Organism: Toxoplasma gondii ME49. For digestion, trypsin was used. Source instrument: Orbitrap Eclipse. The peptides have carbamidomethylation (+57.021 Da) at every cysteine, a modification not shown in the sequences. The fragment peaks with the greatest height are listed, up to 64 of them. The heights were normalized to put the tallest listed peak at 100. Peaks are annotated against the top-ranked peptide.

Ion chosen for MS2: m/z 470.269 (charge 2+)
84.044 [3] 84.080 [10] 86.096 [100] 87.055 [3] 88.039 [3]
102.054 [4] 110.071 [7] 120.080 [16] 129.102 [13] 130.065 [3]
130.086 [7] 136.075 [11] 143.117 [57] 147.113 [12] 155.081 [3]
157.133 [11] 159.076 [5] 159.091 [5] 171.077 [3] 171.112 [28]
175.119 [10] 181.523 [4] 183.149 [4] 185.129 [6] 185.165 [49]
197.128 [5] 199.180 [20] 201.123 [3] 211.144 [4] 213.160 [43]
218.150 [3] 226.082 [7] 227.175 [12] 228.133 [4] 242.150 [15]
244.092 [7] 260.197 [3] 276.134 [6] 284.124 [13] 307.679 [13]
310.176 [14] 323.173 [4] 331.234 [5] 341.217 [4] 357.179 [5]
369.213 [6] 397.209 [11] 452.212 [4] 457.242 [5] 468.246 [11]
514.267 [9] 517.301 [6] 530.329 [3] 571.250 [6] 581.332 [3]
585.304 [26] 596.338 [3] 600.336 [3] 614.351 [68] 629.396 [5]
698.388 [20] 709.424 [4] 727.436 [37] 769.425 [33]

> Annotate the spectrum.
147.113: y1 +K, 310.176: y2 +Y, 457.242: y3 +F, 514.267: y4 +G, 585.304: y5 +A, 698.388: y6 +L, 769.425: y7 +A, 171.112: b2 +GL, 242.150: b3 +A, 129.102: y1-18, 130.086: y1-17, 143.117: a2, 157.133: int LA-28, 185.129: int LA, 276.134: int AGF, 84.080: imm K-17, 86.096: imm L/I, 120.080: imm F, 136.075: imm Y

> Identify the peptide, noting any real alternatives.
GLALAGFYK (99%)

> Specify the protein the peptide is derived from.
Transmembrane protein (TGME49_248300, S8G0F1), residues 444 to 452; it is shared, with other genes numbering 1.

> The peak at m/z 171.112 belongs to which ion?
The annotation at m/z 171.112 is b2, which stands for the first 2 residues (GL), charge 1+.

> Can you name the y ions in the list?
y1, y2, y3, y4, y5, y6 and y7.

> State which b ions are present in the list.
b2 and b3.